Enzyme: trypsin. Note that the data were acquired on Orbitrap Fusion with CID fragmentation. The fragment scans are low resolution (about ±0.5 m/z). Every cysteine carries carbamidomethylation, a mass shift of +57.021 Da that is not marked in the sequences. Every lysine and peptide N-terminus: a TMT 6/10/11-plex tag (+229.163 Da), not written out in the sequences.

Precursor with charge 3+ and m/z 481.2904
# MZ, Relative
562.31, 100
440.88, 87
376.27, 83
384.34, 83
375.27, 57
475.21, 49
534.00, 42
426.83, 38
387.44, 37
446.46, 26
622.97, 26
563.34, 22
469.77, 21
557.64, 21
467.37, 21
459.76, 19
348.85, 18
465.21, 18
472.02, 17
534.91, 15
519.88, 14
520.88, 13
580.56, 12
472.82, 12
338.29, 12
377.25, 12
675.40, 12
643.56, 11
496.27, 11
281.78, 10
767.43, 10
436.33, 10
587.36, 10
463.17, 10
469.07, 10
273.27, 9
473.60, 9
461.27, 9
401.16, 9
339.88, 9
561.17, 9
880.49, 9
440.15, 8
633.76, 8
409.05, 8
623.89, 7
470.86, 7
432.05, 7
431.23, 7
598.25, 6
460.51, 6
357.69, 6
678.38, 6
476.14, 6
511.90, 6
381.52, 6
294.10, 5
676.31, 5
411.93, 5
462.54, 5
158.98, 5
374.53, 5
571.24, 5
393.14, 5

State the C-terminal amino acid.
The residue is lysine (K).

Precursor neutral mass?
1440.849 Da, found by subtracting 1.00728 from the m/z and multiplying the difference by 3.

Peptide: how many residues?
The peptide has 8 residues.

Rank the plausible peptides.
EHLSALWK - high

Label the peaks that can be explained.
mz,ion
158.98,W immonium
281.78,y2++
338.29,y3++
339.88,b4-H2O++
348.85,b4++
375.27,b5-H2O++
376.27,y1
377.25,y1 iso1
384.34,b5++
440.88,b6++
475.21,precursor-H2O+++
496.27,b2
534.00,b7++
562.31,y2
563.34,y2 iso1
675.40,y3
676.31,y3 iso1
678.38,b4-H2O
767.43,b5
880.49,b6

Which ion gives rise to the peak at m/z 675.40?
The ion observed at m/z 675.40 is y3. It represents the last 3 residues (LWK), charge 1+.

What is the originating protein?
DNA-directed RNA polymerase I subunit RPA1 (POLR1A, O95602), residues 263 to 270.

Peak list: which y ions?
y1, y2 and y3.

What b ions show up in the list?
b2, b4, b5, b6 and b7.